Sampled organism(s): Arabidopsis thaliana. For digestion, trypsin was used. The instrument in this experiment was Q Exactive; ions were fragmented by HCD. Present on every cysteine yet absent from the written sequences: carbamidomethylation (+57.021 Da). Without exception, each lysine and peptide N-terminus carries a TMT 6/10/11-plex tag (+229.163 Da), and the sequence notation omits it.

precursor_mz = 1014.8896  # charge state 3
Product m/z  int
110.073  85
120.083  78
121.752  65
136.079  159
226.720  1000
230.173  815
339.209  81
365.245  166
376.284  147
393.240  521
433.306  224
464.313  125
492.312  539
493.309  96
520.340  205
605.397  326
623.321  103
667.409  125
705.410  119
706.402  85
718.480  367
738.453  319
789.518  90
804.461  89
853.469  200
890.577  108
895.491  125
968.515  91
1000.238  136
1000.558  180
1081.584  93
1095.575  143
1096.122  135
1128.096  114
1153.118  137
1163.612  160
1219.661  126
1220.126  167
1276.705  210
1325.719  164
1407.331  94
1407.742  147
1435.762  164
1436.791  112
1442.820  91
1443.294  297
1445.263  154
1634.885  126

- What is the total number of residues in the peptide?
  Its length is 23 residues.

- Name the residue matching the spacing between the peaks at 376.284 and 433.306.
  Gap 57.022: glycine (G), residue mass 57.021.

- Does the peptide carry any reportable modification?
  Nope.

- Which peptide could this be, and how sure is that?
  1) YVLLATYAERPTPEQIDDAFSGK, probability 0.99

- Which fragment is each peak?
  imm. F = 120.083, imm. Y = 136.079, cleaved tag = 230.173, a1 = 365.245, y1 = 376.284, b1 = 393.240, y2 = 433.306, a2 = 464.313, b2 = 492.312, b2 M+1 = 493.309, y3 = 520.340, b3 = 605.397, y4 = 667.409, b10++ = 705.410, b4 = 718.480, y5 = 738.453, b5 = 789.518, b12++ = 804.461, y6 = 853.469, b6 = 890.577, y14++ = 895.491, y7 = 968.515, y8 = 1081.584, b17++ = 1095.575, b18++ = 1153.118, y20++ = 1219.661, y22++ = 1325.719, y11 = 1435.762

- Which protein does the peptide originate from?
  Adenylate kinase 5, chloroplastic (At5g35170, Q8VYL1), residues 546 to 568 (not unique: other genes encoding it, 4).

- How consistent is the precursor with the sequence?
  The theoretical m/z is 1014.8778, which gives an error of +11.6 ppm.

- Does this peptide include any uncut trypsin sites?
  No site was missed.